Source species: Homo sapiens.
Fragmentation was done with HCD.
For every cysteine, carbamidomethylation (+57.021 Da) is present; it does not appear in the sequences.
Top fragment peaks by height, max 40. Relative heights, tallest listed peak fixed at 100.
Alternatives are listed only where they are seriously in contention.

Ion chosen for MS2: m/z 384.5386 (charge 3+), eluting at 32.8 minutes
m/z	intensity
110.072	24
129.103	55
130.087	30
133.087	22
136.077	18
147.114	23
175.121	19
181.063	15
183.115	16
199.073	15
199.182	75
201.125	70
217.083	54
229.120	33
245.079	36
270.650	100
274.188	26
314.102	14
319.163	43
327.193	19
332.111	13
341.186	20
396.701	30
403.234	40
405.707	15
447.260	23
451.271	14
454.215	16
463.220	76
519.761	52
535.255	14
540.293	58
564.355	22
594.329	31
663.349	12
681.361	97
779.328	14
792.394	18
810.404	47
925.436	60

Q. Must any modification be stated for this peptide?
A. No modification to report.

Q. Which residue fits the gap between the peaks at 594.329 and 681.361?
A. For a gap of 87.032, the match is serine (S), with residue mass 87.032.

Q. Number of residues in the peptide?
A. The peptide has 10 residues.

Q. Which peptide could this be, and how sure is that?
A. LLDESFKGDK (confidence 0.99)

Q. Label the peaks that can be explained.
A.
y1: 147.114
y3: 319.163
y4: 447.260
y5: 594.329
y6: 681.361
y6^2+: 341.186
y7: 810.404
y7^2+: 405.707
y8: 925.436
y8^2+: 463.220
y9^2+: 519.761
y1-H2O: 129.103
y1-NH3: 130.087
y6-H2O: 663.349
y7-H2O: 792.394
y7-H2O^2+: 396.701
y8-H2O^2+: 454.215
a2: 199.182
ES-H2O internal: 199.073
LD-CO internal: 201.125
ES internal: 217.083
LD internal: 229.120
DE internal: 245.079
DES-H2O internal: 314.102
DES internal: 332.111